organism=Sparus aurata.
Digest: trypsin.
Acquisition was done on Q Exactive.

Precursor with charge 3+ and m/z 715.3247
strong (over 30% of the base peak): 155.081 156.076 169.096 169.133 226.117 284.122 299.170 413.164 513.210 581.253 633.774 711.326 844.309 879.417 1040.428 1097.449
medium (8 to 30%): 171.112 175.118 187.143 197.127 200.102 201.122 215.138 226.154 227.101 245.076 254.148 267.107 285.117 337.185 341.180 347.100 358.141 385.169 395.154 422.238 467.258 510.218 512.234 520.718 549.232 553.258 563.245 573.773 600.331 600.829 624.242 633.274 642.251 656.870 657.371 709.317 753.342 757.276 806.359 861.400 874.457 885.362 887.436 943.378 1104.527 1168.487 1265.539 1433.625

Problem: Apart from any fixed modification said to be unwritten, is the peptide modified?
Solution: No.

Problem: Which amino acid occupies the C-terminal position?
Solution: Histidine (H)

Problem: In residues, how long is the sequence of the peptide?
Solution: Length: 21 residues.

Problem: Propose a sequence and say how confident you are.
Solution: VAQPADEPAPAGPVSDEPMEH (prob. 0.99)

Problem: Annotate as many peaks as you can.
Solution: internal GP at 155.081; y1 at 156.076; internal PA at 169.096; internal PV-CO at 169.133; b2 at 171.112; internal PV at 197.127; internal AQ at 200.102; internal QP at 226.117; internal EP at 227.101; internal DE at 245.076; internal GPV at 254.148; y2-H2O at 267.107; internal PAD at 284.122; y2 at 285.117; b3 at 299.170; internal PAPA at 337.185; internal GPVS at 341.180; internal EPM at 358.141; internal PADE at 413.164; internal PAGPV at 422.238; b5 at 467.258; internal PADEP at 510.218; y4 at 513.210; y9^2 at 520.718; y10^2 at 549.232; internal PADEPA at 581.253; y5-H2O at 624.242; y12^2 at 633.274; y12^2 13C at 633.774; y5 at 642.251; precursor-H2O^3 at 709.317; b7 at 711.326; y6 at 757.276; y7 at 844.309; b9-H2O at 861.400; b9 at 879.417; y8 at 943.378; y9 at 1040.428; y10 at 1097.449; b12 at 1104.527; y11 at 1168.487; y12 at 1265.539; y14 at 1433.625

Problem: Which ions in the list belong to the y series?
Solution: y1, y2, y4, y5, y6, y7, y8, y9, y10, y11, y12 and y14.